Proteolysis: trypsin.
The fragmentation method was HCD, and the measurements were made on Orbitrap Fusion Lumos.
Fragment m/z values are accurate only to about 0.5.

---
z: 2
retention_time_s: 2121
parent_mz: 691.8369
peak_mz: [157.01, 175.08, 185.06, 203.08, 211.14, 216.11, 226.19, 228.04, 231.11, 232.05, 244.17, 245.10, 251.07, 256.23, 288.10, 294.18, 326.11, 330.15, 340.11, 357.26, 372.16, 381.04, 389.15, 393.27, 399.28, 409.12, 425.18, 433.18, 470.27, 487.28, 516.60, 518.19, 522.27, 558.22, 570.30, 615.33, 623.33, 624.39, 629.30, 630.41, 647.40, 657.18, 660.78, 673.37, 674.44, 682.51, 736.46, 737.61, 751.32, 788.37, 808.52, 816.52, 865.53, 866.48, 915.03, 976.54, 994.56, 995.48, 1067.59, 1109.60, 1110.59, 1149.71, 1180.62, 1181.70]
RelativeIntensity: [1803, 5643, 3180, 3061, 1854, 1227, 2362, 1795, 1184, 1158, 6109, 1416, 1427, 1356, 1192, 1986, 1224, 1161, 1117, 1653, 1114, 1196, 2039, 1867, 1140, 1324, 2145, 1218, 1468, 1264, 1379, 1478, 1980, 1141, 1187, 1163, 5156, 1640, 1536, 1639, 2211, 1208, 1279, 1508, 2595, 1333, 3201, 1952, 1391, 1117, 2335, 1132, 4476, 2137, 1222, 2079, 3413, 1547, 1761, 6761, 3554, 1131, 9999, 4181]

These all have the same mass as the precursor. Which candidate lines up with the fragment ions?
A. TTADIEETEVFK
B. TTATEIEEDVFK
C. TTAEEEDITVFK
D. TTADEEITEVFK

Selected: D, TTADEEITEVFK. In terms of matched b and y ions, the counts are 9 for A, 5 for B, 6 for C and 14 for D.

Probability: 99%
Explained peaks:
a2	175.08
b2-H2O	185.06
b2	203.08
b3-H2O	256.23
y2	294.18
b4	389.15
y3	393.27
b5	518.19
y4	522.27
y5	623.33
y5 13C	624.39
b6-H2O	629.30
b6	647.40
y6	736.46
y6 13C	737.61
y7	865.53
y7 13C	866.48
y8-H2O	976.54
y8	994.56
y8 13C	995.48
y9	1109.60
y9 13C	1110.59
y10	1180.62
y10 13C	1181.70